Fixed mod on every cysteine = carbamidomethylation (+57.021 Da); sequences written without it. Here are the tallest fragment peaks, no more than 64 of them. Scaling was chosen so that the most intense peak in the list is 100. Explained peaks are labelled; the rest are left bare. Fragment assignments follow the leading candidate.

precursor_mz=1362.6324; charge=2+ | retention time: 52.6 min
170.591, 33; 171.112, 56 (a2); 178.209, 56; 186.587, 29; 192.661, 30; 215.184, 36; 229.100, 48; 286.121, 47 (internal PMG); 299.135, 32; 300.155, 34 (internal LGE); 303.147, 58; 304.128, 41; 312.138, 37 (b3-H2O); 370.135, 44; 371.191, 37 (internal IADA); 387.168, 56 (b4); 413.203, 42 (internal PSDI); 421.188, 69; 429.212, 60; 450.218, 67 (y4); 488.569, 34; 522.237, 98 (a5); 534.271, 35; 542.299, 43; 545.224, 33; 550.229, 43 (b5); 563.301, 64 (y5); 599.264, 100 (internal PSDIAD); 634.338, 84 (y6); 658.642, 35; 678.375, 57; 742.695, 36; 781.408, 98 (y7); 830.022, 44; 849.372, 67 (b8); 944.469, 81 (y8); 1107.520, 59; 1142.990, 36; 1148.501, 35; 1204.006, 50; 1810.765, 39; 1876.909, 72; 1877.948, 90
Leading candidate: TPMGYLGEPSDIADAVYYFALSESK
P(correct): 0.90
Matched intensity: 45% | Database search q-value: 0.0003 | Source protein: Short-chain dehydrogenase/reductase SDR (Fjoh_1994, A5FIE3) | Protein positions: 204-228 | Measured neutral mass: 2723.250 Da | Residues the ladder does not order: T1-G4, L6-E8, P9-Y17, S22-K25

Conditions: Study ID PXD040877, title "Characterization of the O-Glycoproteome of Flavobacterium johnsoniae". The biological material was derived from Flavobacterium johnsoniae UW101. Conditions of this sample: strain: UW101; material: soluble fraction; extract: SDS-PAGE gel bands, trypsin digest. Digestion enzyme: trypsin. Spectra from Orbitrap Fusion Lumos.